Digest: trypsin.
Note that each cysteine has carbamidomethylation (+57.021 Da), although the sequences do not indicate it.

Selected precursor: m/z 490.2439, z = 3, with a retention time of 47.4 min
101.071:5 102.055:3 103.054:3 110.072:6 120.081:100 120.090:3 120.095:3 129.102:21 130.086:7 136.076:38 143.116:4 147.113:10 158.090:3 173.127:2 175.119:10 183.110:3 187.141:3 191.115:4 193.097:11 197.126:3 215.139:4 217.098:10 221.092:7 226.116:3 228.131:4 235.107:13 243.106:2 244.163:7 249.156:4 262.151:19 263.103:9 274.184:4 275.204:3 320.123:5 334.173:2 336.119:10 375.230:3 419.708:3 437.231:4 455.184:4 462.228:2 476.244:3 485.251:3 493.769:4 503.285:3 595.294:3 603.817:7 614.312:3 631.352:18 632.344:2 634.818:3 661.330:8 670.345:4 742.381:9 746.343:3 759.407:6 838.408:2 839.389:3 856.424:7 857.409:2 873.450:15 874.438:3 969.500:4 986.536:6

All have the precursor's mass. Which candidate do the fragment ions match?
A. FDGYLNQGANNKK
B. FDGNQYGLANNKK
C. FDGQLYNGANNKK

Final answer: A, FDGYLNQGANNKK. Count of matched b and y ions: 13 for A, 7 for B and 8 for C.

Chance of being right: 99%
Interpreted peaks: imm Q = 101.071, imm F = 120.081, y1-H2O = 129.102, y1-NH3 = 130.086, imm Y = 136.076, y1 = 147.113, GY-CO internal = 193.097, GY internal = 221.092, a2 = 235.107, NQ internal = 243.106, b2 = 263.103, y2 = 275.204, b3 = 320.123, GYL internal = 334.173, DGY internal = 336.119, y8 2+ = 437.231, y9-NH3 2+ = 485.251, y9 2+ = 493.769, y4 = 503.285, y11-NH3 2+ = 595.294, y11 2+ = 603.817, y6 = 631.352, y12 2+ = 661.330, y7-NH3 = 742.381, y7 = 759.407, y8-NH3 = 856.424, y8 = 873.450, y9-NH3 = 969.500, y9 = 986.536